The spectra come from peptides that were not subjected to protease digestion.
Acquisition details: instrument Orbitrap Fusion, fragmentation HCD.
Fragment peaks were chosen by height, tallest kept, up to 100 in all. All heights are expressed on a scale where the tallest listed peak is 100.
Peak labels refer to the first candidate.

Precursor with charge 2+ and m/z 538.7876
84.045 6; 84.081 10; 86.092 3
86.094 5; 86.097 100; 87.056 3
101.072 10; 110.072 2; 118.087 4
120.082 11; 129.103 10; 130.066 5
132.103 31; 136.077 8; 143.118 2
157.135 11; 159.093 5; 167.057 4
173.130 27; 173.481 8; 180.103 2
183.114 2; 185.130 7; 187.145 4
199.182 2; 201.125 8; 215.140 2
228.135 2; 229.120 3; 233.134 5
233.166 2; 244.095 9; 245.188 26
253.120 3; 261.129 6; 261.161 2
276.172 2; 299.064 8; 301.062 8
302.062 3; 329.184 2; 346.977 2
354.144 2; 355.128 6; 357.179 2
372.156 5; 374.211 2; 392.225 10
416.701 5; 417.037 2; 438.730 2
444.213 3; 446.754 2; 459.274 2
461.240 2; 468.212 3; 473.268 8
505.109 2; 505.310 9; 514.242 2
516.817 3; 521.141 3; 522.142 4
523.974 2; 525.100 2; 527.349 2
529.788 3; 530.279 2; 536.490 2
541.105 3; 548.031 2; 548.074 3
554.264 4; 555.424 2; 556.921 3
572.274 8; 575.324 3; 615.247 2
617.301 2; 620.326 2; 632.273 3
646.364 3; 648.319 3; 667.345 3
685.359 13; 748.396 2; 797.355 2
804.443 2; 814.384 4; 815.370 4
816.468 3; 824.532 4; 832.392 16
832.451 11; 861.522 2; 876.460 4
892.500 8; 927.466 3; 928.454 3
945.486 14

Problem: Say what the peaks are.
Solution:
* 132.103 = y1
* 245.188 = y2
* 392.225 = y3
* 505.310 = y4
* 748.396 = y6
* 876.460 = y7
* 201.125 = b2
* 329.184 = b3
* 444.213 = b4
* 572.274 = b5
* 685.359 = b6
* 832.392 = b7
* 945.486 = b8
* 374.211 = y3-18
* 183.114 = b2-18
* 554.264 = b5-18
* 667.345 = b6-18
* 814.384 = b7-18
* 815.370 = b7-17
* 927.466 = b8-18
* 928.454 = b8-17
* 173.130 = a2
* 529.788 = precursor-18^2
* 530.279 = precursor-17^2
* 233.134 = int LM[Oxidation]-28
* 244.095 = int QD
* 261.129 = int LM[Oxidation]
* 357.179 = int LQD
* 372.156 = int QDQ
* 84.045 = immonium Q-17
* 86.097 = immonium L/I
* 101.072 = immonium Q

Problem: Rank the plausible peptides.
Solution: SLQDQLM[Oxidation]LL
Chance of being right: 99%
Other possibilities: -

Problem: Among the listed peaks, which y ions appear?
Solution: y1, y2, y3, y4, y6 and y7.